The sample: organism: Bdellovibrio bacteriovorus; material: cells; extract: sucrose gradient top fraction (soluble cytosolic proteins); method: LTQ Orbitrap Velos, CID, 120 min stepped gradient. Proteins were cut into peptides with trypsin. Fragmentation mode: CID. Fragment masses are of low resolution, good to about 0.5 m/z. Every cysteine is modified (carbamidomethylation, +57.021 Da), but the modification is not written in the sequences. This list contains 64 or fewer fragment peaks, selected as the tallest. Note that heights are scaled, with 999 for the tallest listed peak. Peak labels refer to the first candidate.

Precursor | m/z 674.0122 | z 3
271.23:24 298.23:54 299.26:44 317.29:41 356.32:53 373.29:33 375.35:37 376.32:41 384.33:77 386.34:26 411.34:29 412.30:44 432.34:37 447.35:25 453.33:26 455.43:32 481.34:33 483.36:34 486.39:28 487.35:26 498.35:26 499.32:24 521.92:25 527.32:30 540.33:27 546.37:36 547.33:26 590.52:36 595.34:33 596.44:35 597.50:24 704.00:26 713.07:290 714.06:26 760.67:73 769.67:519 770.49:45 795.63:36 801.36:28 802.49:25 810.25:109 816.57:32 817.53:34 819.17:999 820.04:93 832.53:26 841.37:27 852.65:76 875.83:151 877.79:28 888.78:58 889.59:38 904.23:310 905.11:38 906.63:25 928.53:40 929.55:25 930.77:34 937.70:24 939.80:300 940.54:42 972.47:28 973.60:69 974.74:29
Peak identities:
y3+ +GIK	317.29
y4+ +N(deam)	432.34
y13++	713.07
y14++ +I	769.67
y15++ +V	819.17
y16++ +I	875.83
y17++ +G	904.23
y18++ +A	939.80
b4+	271.23
b5+ +I	384.33
b6+ +V	483.36
b7+ +I	596.44
y15-H2O++	810.25
Suggested sequence: AAAGIVISASHNPFHDN(deam)GIK [95%]
Modified residues: deamidation on N17
Molecular formula: C89H138N26O28
Error: -1.3 ppm
Intensity explained: 61%
Protein: Phosphoglucosamine mutase (glmM, Q6MLS4)
Residues: 100-119
Species: Bdellovibrio bacteriovorus
Observed mass: 2019.015 Da
Order not fixed by the main ion series: S8-D16, G18-K20